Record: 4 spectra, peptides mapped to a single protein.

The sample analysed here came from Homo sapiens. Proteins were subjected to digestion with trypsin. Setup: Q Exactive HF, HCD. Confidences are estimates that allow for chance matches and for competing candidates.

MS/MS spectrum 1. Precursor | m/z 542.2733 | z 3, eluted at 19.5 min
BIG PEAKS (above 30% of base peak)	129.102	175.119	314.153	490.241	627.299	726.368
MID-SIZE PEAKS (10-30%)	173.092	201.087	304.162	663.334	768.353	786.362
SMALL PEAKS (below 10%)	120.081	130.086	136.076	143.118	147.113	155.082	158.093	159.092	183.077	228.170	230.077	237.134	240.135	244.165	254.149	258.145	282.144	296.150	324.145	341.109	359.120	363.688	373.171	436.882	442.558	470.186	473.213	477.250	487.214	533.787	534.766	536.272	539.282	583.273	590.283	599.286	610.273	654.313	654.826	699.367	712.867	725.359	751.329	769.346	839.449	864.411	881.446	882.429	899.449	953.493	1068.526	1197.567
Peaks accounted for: y1+ 175.119, y2+ 304.162, y3+ 490.241, y4+ 627.299, y4++ 314.153, y5+ 726.368, y5++ 363.688, y6+ 839.449, y7+ 953.493, y7++ 477.250, y8+ 1068.526, y8++ 534.766, y9+ 1197.567, y9++ 599.286, y10++ 663.334, y10+++ 442.558, y11++ 712.867, b2+ 201.087, b7+ 786.362, b8+ 899.449, y1-NH3+ 158.093, y3-NH3+ 473.213, y4-NH3+ 610.273, y9-H2O++ 590.283, y10-NH3++ 654.826, b2-H2O+ 183.077, b3-H2O+ 282.144, b5-H2O+ 539.282, b6-H2O+ 654.313, b7-H2O+ 768.353, a2+ 173.092, prec-H2O+++ 536.272, int. VK 228.170, int. DN 230.077, int. VH 237.134, int. KE-H2O 240.135, int. KE 258.145, int. HW-CO 296.150, int. HW 324.145, int. EDN-H2O 341.109, int. EDN 359.120, int. KED 373.171, int. KEDN 487.214, immonium W 159.092
Possible sequences:
#1 EAVKEDNLVHWER, 0.99

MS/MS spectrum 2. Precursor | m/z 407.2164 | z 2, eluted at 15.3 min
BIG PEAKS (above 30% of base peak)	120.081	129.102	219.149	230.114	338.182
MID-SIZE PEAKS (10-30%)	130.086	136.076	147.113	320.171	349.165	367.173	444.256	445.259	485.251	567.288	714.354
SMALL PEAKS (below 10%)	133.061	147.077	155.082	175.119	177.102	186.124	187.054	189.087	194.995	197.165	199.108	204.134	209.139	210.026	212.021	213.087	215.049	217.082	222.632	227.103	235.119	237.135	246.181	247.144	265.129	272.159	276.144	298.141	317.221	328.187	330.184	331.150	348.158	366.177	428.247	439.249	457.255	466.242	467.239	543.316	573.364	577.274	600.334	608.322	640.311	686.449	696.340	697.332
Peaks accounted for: y1+ 133.061, y2+ 230.114, y3+ 367.173, y4+ 466.242, y5+ 567.288, y6+ 714.354, b2+ 247.144, y2-NH3+ 213.087, y6-H2O+ 696.340, y6-NH3+ 697.332, y6-NH3++ 349.165, b3-H2O+ 330.184, a2+ 219.149, int. VH-CO 209.139, int. HP 235.119, int. VH 237.135, int. TVH-H2O 320.171, int. TVH 338.182, int. FTVH 485.251, immonium F 120.081
Possible sequences:
#1 VFTVHPN, 0.99

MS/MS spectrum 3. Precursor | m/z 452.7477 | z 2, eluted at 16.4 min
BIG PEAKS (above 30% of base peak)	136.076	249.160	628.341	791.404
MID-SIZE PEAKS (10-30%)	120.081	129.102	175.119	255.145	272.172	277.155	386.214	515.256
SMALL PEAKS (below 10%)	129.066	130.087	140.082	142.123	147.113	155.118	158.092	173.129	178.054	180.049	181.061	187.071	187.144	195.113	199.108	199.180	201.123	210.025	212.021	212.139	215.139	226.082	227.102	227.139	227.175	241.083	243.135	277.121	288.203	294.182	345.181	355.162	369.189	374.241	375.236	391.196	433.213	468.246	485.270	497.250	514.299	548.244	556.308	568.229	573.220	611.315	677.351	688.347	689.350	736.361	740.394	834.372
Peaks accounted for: y1+ 175.119, y2+ 272.172, y3+ 386.214, y4+ 515.256, y5+ 628.341, y6+ 791.404, b2+ 277.155, y1-NH3+ 158.092, y2-NH3+ 255.145, y3-NH3+ 369.189, y4-H2O+ 497.250, y5-NH3+ 611.315, a2+ 249.160, int. LE-CO 215.139, int. LE 243.135, immonium Y 136.076
Possible sequences:
#1 IYLENPR, 0.99

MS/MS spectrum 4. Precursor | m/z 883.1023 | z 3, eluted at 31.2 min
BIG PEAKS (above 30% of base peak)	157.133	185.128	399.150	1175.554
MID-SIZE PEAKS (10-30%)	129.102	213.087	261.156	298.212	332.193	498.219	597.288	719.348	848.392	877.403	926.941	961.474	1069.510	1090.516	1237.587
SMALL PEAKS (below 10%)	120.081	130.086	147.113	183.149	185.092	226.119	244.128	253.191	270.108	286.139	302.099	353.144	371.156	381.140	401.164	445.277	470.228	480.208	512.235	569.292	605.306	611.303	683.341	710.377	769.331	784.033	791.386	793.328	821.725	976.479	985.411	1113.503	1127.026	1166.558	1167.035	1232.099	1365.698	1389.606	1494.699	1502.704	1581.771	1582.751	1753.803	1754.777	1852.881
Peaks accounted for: y1+ 147.113, y2+ 261.156, y3+ 332.193, y4+ 445.277, y5+ 605.306, y6+ 719.348, y7+ 848.392, y8+ 961.474, y9+ 1090.516, y10+ 1237.587, y11+ 1365.698, y11++ 683.341, y12+ 1494.699, y13+ 1581.771, y13++ 791.386, y15+ 1753.803, y15++ 877.403, y16+ 1852.881, y16++ 926.941, y17++ 976.479, y19++ 1069.510, y20++ 1127.026, y21++ 1175.554, y21+++ 784.033, y22++ 1232.099, y22+++ 821.725, b2+ 185.128, b3+ 298.212, y1-H2O+ 129.102, y1-NH3+ 130.086, y2-NH3+ 244.128, y21-H2O++ 1166.558, y21-NH3++ 1167.035, a2+ 157.133, int. PD-CO 185.092, int. PD 213.087, int. PDG 270.108, int. GEV 286.139, int. DGE 302.099, int. PDGE 399.150, int. DGEV 401.164, int. PDGEV 498.219, int. PDGEVV 597.288, immonium F 120.081
Possible sequences:
#1 AILPDGEVVGDSEKFEIENC[Carbamidomethyl]LANK, 0.99

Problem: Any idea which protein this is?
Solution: Pregnancy zone protein (PZP, P20742).

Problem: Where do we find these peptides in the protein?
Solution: IYLENPR (164-170), VFTVHPN (419-425), AILPDGEVVGDSEKFEIENCLANK (540-563), EAVKEDNLVHWER (1179-1191).

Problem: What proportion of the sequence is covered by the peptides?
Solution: Covered: 51 of 1482 residues = 3%.